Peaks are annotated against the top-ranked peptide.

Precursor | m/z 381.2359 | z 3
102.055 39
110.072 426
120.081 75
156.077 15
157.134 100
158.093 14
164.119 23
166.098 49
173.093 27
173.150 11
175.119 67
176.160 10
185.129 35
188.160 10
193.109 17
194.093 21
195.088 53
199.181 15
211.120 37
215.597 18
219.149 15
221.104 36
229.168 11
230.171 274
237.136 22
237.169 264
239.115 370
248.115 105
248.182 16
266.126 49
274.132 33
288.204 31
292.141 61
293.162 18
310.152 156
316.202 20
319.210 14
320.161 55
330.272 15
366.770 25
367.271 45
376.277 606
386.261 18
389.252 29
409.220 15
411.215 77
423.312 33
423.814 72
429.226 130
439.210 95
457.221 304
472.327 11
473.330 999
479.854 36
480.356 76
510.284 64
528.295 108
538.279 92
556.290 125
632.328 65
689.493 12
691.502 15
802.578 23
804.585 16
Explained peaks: 376.277 [y1], 473.330 [y2], 237.169 [y2^2], 239.115 [b2], 310.152 [b3], 457.221 [b4], 556.290 [b5], 221.104 [b2-H2O], 292.141 [b3-H2O], 439.210 [b4-H2O], 538.279 [b5-H2O], 211.120 [a2], 429.226 [a4], 528.295 [a5], 173.093 [internal TA], 320.161 [internal TAF], 110.072 [H immonium], 120.081 [F immonium], 230.171 [whole tag]
Assignment: HTAFVIPK[+229.1629]
Confidence: 0.99
Molecular formula: C52[13C]4H89N12[15N]O12
Backbone bonds with an ion: 6 of 7
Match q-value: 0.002
Protein match: Small ribosomal subunit protein uS9m (MRPS9, P82933)
Protein positions: 51-58
Protein's organism: Homo sapiens
Precursor neutral mass: 1140.686 Da

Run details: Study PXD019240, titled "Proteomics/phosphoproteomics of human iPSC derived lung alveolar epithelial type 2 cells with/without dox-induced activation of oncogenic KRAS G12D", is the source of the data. The sample under study is from Homo sapiens. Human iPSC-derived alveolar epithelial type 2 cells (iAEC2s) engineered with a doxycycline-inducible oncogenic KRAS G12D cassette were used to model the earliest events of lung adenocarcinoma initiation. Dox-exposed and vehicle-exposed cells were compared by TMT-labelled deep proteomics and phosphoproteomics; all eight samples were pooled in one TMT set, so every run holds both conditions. Recorded for this sample: strain: iPSC line with NKX2-1 GFP and SFTPC tdTomato reporters; material: iPSC-derived alveolar epithelial type 2 cells; genotype: doxycycline-inducible KRAS G12D in AAVS1; extract: whole proteome; tmt mix: doxycycline vs vehicle. The digestion used trypsin. For these measurements the instrument was Q Exactive HF-X. Fragment m/z values are singly charged equivalents where a charge could be assigned, and as recorded otherwise.